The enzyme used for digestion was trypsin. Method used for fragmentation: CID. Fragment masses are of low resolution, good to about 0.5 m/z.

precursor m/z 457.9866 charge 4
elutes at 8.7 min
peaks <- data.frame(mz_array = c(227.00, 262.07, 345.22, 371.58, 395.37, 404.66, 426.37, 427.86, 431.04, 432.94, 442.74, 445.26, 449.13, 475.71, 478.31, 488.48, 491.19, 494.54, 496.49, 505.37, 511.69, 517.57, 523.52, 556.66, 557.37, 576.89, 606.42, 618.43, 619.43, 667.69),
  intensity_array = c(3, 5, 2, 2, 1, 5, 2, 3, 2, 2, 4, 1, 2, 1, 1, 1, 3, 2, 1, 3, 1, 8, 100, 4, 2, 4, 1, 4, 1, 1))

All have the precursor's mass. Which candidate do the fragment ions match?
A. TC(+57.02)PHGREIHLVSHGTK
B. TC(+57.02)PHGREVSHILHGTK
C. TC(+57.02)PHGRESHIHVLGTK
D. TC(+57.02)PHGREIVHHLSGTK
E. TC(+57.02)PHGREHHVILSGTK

Option E. Count of matched b and y ions: 9 for A, 8 for B, 9 for C, 9 for D and 16 for E.

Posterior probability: 99%
Peak identities: 262.07 (b_2), 427.86 (y_8(2+)), 491.19 (y_13(3+)), 505.37 (y_5), 517.57 (y_14-H2O(3+)), 523.52 (y_14(3+)), 576.89 (y_15(3+)), 618.43 (y_6), 619.43 (y_6+i)